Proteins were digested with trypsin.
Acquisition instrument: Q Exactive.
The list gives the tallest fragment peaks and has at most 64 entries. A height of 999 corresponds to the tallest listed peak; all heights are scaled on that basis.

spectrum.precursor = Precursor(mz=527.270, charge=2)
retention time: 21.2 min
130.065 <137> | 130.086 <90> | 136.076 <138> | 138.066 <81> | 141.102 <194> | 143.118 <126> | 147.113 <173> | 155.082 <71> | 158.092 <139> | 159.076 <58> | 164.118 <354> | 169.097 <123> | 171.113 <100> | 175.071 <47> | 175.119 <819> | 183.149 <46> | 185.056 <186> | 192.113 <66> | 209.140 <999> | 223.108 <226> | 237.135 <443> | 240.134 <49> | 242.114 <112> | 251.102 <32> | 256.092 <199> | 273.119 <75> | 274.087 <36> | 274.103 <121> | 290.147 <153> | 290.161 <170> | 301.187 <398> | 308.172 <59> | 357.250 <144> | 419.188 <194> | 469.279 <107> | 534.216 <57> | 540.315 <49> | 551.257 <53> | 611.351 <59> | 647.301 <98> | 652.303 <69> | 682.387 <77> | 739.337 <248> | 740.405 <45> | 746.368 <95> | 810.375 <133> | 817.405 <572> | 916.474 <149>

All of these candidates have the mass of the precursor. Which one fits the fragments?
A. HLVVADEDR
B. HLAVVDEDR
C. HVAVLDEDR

Option C: HVAVLDEDR.

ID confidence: confident, 99%
Peak identities: 175.119 -> y1 | 290.147 -> y2 | 419.188 -> y3 | 534.216 -> y4 | 647.301 -> y5 | 746.368 -> y6 | 817.405 -> y7 | 916.474 -> y8 | 237.135 -> b2 | 308.172 -> b3 | 158.092 -> y1-NH3 | 273.119 -> y2-NH3 | 290.161 -> b3-H2O | 209.140 -> a2 | 143.118 -> VA-CO internal | 171.113 -> VA internal